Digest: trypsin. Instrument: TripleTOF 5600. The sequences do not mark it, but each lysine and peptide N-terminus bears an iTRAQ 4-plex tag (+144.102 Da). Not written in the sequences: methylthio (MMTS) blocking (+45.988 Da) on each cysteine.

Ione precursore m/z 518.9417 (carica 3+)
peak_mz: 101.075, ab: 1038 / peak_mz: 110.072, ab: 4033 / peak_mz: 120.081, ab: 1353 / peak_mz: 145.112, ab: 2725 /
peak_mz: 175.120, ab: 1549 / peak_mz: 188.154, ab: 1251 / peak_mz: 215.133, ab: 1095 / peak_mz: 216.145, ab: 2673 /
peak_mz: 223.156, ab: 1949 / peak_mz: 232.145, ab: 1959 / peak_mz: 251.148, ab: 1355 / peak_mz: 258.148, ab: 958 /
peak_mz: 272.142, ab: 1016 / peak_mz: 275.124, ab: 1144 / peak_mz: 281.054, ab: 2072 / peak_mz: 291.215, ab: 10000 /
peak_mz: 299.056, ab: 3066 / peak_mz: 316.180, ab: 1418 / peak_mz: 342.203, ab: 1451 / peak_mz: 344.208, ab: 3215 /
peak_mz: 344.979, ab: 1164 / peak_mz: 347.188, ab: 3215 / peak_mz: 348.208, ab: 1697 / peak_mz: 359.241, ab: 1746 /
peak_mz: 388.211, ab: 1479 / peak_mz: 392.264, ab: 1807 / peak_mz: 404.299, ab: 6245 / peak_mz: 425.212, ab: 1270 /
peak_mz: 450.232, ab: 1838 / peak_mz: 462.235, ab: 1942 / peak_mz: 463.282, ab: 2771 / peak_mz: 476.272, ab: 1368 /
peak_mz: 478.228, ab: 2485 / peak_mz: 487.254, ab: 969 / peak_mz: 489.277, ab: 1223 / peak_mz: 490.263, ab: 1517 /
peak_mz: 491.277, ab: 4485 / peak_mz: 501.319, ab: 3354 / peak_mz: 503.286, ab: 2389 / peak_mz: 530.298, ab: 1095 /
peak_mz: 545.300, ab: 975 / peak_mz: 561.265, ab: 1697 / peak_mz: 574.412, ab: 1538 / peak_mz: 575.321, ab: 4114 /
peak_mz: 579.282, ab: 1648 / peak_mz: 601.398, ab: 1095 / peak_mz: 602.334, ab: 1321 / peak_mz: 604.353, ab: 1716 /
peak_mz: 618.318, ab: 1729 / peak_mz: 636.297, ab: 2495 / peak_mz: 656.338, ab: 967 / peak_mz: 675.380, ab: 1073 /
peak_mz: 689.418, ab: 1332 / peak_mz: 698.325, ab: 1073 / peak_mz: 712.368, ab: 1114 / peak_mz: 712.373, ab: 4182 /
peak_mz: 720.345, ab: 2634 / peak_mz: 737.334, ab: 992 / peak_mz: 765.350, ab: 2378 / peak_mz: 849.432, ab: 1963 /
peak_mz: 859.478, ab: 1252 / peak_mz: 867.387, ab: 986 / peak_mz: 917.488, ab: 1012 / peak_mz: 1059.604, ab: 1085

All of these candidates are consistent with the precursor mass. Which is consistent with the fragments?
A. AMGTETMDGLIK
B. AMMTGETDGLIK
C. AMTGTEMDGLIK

Choice B (AMMTGETDGLIK). Tally of matched b and y ions: 6 for A, 10 for B and 6 for C.

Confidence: firm, 99%
Explained peaks: y1 = 291.215 | y2 = 404.299 | b2 = 347.188 | b1 = 216.145 | b5 = 636.297 | b3 = 478.228 | b6 = 765.350 | a3 = 450.232 | b4-H2O = 561.265 | b4 = 579.282 | y4 = 574.412 | y5 = 689.418 | a1 = 188.154 | y9-H2O^2 = 530.298